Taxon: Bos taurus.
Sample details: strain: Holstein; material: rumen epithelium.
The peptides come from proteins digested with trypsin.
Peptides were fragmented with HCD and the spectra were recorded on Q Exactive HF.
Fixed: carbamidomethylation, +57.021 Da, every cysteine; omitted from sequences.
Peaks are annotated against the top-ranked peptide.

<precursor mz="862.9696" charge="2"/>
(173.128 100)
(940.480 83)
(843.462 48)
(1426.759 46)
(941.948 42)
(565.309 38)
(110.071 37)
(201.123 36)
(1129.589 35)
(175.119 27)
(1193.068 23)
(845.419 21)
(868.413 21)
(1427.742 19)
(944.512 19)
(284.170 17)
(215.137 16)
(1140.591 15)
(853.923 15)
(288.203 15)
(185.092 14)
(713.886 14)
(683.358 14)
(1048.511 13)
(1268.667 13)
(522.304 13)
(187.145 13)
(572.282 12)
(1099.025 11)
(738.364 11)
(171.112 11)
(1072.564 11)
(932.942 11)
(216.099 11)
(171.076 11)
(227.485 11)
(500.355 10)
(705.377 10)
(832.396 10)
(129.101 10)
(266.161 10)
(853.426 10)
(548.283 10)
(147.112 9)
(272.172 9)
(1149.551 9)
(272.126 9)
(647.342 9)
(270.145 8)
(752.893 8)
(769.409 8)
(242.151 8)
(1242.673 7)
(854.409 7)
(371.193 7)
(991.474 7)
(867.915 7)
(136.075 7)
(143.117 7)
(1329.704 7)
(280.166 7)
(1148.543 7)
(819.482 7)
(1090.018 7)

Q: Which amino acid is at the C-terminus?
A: Arginine (R).

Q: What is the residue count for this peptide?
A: 18 residues.

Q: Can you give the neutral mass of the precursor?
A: 1723.925 Da, from (m/z − 1.00728) × 2.

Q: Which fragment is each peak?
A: a2 143.117, b2 171.112, y1 175.119, y7 647.342, y15-NH3^2 705.377, y15^2 713.886, y16-NH3^2 769.409, y9 843.462, y10 944.512, y11 1072.564, y12 1129.589, y13 1242.673, y14 1329.704, y15 1426.759

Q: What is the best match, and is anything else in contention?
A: GLQPSLGQTPVTGAVSGR - 99%

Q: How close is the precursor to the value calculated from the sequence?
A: The theoretical m/z is 862.9681, which gives an error of +1.7 ppm.